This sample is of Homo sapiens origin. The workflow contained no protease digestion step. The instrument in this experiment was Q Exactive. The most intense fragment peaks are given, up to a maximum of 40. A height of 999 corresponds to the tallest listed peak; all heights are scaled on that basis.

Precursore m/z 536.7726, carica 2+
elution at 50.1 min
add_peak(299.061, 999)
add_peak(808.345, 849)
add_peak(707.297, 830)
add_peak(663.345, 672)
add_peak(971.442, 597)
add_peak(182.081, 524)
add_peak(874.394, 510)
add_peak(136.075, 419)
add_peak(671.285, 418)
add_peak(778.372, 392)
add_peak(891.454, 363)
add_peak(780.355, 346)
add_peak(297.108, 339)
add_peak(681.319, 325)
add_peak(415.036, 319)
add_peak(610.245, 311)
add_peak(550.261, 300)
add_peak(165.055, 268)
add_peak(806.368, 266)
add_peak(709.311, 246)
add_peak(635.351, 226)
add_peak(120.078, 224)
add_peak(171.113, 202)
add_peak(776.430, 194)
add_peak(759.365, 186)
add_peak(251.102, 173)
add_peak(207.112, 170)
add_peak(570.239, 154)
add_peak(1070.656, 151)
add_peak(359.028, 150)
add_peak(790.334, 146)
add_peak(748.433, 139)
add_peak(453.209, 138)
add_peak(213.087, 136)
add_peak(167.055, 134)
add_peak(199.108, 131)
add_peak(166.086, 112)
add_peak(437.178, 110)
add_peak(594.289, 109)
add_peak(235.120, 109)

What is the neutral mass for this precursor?
Take the m/z, subtract 1.00728, multiply what remains by 2, and you get 1071.531 Da.

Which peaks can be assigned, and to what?
- 136.075: imm. Y
- 182.081: y1
- 297.108: y2
- 437.178: int(PHSD)
- 453.209: int(HSDL)
- 550.261: b5
- 635.351: a6
- 663.345: b6
- 748.433: a7
- 776.430: b7
- 891.454: b8

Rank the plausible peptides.
* IPHSDLLDY | 99%
Likely interfering peptide: TPDEIDHVF, charge 2, m/z 536.75; its peaks: y1 166.086, b2 199.108, b6 671.285, y6 759.365, b7 808.345, y7 874.394, y8 971.442